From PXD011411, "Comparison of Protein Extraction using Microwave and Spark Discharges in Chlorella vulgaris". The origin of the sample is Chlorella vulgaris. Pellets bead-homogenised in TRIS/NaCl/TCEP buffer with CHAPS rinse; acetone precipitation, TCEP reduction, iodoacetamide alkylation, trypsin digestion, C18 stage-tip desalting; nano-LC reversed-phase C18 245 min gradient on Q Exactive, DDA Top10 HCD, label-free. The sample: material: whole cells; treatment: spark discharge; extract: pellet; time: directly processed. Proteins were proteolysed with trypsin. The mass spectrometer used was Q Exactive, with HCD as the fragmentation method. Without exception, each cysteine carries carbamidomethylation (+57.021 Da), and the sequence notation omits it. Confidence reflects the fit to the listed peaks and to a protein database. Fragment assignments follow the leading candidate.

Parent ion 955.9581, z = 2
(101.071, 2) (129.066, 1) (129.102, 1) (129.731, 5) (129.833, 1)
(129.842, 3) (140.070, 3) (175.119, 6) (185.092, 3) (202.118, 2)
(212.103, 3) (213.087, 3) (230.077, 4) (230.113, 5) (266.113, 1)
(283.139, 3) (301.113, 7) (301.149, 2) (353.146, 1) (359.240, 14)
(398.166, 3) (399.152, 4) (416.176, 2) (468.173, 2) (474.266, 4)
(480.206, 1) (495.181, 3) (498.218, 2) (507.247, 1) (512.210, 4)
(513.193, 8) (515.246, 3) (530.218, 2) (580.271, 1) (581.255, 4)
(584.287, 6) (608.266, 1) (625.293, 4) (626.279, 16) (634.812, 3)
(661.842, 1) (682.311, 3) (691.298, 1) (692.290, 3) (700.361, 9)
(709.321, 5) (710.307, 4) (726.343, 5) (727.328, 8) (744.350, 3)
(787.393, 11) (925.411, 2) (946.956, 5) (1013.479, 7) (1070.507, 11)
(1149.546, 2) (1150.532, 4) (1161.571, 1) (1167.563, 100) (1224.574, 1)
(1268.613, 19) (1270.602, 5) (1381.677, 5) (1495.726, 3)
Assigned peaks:
175.12 → y1 +R
359.24 → y3 +AI
474.27 → y4 +D
700.36 → y6 +PE
787.39 → y7 +S
1013.48 → y9 +PE
507.25 → y9 2+
1070.51 → y10 +G
1167.56 → y11 +P
584.29 → y11 2+
1268.61 → y12 +T
634.81 → y12 2+
1381.68 → y13 +L
1495.73 → y14 +N
230.11 → b2 +QT
301.15 → b3 +A
416.18 → b4 +D
530.22 → b5 +N
744.35 → b7 +LT
1149.55 → y11-H2O
1150.53 → y11-NH3
212.10 → b2-H2O
213.09 → b2-NH3
283.14 → b3-H2O
398.17 → b4-H2O
399.15 → b4-NH3
512.21 → b5-H2O
513.19 → b5-NH3
625.29 → b6-H2O
626.28 → b6-NH3
726.34 → b7-H2O
727.33 → b7-NH3
101.07 → a1
202.12 → a2
946.96 → parent-H2O 2+
185.09 → internal SP
230.08 → internal DN
301.11 → internal ADN
Leading candidate: QTADNLTPGPESPEDAIR
Assignment confidence: 0.99
Also possible: nothing close
Explained intensity: 82%
Bonds covered: 13 of 17
Source protein: Uncharacterized protein (D9Q98_008180, A0A9D4YSZ8)
Measured neutral mass: 1909.902 Da
Order taken from the database: Q1-T2, P10-E11, P13-E14, A16-I17